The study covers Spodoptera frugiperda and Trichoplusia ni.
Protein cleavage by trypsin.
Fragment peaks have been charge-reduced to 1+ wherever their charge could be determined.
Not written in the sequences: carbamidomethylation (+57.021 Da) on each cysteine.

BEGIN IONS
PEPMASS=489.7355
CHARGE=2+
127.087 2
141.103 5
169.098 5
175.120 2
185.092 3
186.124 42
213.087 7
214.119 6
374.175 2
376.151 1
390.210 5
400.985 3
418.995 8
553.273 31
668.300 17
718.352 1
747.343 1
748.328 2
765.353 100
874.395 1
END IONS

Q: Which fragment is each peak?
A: 765.353 (y7), 186.124 (a2), 553.273 (y5), 668.300 (y6), 213.087 (internal PD), 214.119 (b2), 390.210 (y4), 185.092 (internal PD-CO), 748.328 (y7-NH3), 175.120 (y1), 374.175 (y7-H2O++), 747.343 (y7-H2O), 376.151 (internal PDY)

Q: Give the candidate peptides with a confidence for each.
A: NVPDYGASR [0.99]